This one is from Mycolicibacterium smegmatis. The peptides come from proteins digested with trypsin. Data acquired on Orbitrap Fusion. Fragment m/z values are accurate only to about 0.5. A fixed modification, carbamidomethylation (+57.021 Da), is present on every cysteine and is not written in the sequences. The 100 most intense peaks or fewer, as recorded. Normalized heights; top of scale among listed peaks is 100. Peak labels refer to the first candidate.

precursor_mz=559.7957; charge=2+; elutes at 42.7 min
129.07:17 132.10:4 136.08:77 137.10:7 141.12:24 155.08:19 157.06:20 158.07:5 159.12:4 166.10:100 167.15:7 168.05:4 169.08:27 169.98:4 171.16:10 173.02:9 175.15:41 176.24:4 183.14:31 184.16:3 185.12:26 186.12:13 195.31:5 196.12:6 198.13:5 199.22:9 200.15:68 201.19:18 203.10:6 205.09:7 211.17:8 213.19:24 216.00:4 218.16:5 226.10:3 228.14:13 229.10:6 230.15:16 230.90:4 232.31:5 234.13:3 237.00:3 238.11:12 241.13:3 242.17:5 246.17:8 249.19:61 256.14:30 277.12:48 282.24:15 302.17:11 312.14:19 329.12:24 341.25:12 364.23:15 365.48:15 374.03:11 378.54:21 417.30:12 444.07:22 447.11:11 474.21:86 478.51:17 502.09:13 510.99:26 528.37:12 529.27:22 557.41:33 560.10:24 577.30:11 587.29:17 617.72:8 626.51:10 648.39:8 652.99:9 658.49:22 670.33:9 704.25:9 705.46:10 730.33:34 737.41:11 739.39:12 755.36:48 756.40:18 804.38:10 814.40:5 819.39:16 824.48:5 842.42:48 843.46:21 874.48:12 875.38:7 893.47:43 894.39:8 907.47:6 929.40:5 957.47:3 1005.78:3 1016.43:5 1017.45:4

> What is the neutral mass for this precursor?
The value is 1117.577 Da, the product of (m/z − 1.00728) and 2.

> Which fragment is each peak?
474.21	y4
249.19	a2
277.12	b2
842.42	y8
755.36	y7
175.15	y1
658.49	y6
843.46	y8 13C
157.06	y1-H2O
756.40	y7 13C
587.29	y5
364.23	b3
737.41	y7-H2O
824.48	y8-H2O

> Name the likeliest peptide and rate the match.
  YLSPAIPSDR (very strong, 99%)